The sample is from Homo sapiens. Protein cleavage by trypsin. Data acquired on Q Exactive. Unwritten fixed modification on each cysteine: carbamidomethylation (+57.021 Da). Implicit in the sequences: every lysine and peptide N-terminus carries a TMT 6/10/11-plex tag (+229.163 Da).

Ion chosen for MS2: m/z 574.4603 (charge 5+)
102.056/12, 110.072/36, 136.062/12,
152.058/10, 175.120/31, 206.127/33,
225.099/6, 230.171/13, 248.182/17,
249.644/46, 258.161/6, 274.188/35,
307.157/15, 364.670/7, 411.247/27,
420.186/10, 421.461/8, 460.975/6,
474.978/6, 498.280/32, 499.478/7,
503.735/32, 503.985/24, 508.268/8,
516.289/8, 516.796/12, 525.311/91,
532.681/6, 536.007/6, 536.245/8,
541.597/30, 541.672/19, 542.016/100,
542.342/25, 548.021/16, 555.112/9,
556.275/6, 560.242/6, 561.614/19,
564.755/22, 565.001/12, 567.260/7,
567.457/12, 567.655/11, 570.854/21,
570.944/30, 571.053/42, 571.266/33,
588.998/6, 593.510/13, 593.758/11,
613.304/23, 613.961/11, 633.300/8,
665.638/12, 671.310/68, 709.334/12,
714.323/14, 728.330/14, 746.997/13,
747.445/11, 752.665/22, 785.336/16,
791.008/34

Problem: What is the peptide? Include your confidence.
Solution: ERELEECQRNHEGDEDDSHVR - 99%

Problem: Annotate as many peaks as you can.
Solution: Imm-E 102.056; Imm-H 110.072; y1 175.120; y3++ 206.127; SH internal 225.099; whole tag 230.171; y4++ 249.644; b2++ 258.161; y2 274.188; y5++ 307.157; y6++ 364.670; y3 411.247; y7-H2O++ 420.186; y4 498.280; b6++ 508.268; b11+++ 570.944; precursor-NH3^5 571.053; y5 613.304; b12+++ 613.961; b14+++ 671.310; b15+++ 714.323; y6 728.330; b16+++ 752.665; y19+++ 785.336; b17+++ 791.008